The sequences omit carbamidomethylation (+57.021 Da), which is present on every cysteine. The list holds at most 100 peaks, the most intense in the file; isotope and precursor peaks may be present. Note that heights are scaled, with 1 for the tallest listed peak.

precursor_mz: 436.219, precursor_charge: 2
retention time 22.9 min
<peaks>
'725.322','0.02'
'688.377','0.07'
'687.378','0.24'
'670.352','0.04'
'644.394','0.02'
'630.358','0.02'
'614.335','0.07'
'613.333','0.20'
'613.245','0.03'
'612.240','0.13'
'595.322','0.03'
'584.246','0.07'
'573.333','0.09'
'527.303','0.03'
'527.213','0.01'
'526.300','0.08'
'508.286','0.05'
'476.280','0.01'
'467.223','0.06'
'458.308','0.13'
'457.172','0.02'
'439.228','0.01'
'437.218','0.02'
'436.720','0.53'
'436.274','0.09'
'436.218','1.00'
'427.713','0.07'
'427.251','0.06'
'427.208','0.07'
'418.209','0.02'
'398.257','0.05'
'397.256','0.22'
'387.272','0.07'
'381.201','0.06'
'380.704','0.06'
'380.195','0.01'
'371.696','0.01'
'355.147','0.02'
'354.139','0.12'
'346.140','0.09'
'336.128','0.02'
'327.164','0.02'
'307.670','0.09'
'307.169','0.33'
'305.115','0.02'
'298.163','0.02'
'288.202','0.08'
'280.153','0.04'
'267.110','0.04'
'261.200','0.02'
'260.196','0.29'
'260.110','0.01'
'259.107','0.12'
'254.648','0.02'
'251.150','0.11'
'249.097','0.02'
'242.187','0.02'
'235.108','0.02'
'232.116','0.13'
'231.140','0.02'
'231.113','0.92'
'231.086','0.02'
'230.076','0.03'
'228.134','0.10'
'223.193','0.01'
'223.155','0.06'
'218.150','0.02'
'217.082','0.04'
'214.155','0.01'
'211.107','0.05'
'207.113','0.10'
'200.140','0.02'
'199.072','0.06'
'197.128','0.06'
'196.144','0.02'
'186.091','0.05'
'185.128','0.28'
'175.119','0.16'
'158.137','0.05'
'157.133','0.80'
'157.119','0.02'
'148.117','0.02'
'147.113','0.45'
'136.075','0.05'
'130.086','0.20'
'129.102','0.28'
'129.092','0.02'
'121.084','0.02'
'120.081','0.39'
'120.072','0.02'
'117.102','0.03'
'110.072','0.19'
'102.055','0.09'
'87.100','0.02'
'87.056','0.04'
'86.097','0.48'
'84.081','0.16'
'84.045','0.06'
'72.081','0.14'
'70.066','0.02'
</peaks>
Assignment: (-17.03)-QFSEHIK
Confidence in the match: 0.99
Molecular formula: C40H58N10O12
Calculated mass: 870.4236 Da
Matched intensity: 72%
Bonds covered: 6 of 6
From protein: ATP synthase subunit alpha (PSYICH_LOCUS15136, A0A9P0DC57)
Protein positions: 508-514
Taxon: Psylliodes chrysocephalus
Annotation: a1 at 84.05; imm. K-NH3 at 84.08; imm. L/I at 86.10; imm. L/I M+1 at 87.10; imm. E at 102.06; imm. H at 110.07; imm. F at 120.08; imm. F M+1 at 121.08; y1-H2O at 129.10; y1-NH3 at 130.09; y1 at 147.11; y1 M+1 at 148.12; int. SE-H2O at 199.07; int. FS-CO at 207.11; int. SE at 217.08; int. HI-CO at 223.16; a2 at 231.11; a2 M+1 at 232.12; int. FS at 235.11; y2-H2O at 242.19; int. EH-H2O at 249.10; int. HI at 251.15; y4-H2O++ at 254.65; b2 at 259.11; b2 M+1 at 260.11; y2 at 260.20; y2 M+1 at 261.20; int. EH at 267.11; y5-H2O++ at 298.16; y5++ at 307.17; y5++ M+1 at 307.67; int. SEH-H2O at 336.13; b3 at 346.14; int. SEH at 354.14; y6-H2O++ at 371.70; int. EHI at 380.20; y6++ at 380.70; y6++ M+1 at 381.20; y3 at 397.26; y3 M+1 at 398.26; p-H2O++ at 427.21; p-H2O++ M+1 at 427.71; p++ at 436.22; p++ M+1 at 436.72; p++ M+2 at 437.22; b4-H2O at 457.17; int. SEHI at 467.22; y4-H2O at 508.29; y4 at 526.30; y4 M+1 at 527.30; a5 at 584.25; y5-H2O at 595.32; b5 at 612.24; b5 M+1 at 613.25; y5 at 613.33; y5 M+1 at 614.34; b6 at 725.32
Likely interfering peptide: ALNDAVIR, charge 2, m/z 436.25; its peaks: y1 at 175.12; b2 at 185.13; y2 at 288.20; y3 at 387.27; y4 at 458.31; y5 at 573.33; y6 at 687.38

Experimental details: The sample is from Psylliodes chrysocephalus. Conditions of this sample: material: whole body, adult females (pool of 4). Enzyme used for proteolysis: trypsin. Mass spectrometer: Q Exactive. Fragmentation method: HCD.